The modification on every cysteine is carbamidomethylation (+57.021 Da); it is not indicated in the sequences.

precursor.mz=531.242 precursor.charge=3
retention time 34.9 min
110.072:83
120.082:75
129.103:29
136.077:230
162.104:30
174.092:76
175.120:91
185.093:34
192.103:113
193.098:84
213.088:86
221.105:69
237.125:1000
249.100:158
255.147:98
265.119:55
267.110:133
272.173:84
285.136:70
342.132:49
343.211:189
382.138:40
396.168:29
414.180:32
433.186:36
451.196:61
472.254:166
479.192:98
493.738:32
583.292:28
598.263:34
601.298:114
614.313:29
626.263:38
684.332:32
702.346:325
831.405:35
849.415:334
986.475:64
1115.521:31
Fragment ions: 175.120 is y1, 272.173 is y2, 343.211 is y3, 472.254 is y4, 601.298 is y5, 702.346 is y6, 849.415 is y7, 986.475 is y8, 493.738 is y8++, 1115.521 is y9, 265.119 is b2, 255.147 is y2-NH3, 583.292 is y5-H2O, 684.332 is y6-H2O, 831.405 is y7-H2O, 237.125 is a2, 185.093 is internal PD-CO, 213.088 is internal PD, 249.100 is internal EH-H2O, 267.110 is internal EH, 285.136 is internal HF, 342.132 is internal PDE, 382.138 is internal DEH, 396.168 is internal EHF-H2O, 414.180 is internal EHF, 479.192 is internal PDEH, 626.263 is internal PDEHF, 110.072 is H immonium, 120.082 is F immonium, 136.077 is Y immonium
Best match: TYPDEHFTEEAPR
Est. probability: 0.99
Modified residues: none
Elemental formula: C70H98N18O25
Calculated mass: 1590.6951 Da
Intensity explained: 87%
Residues whose order the peaks leave open: T1-Y2, P3-D4

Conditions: Sample species: Homo sapiens. The experiment used HCD for fragmentation.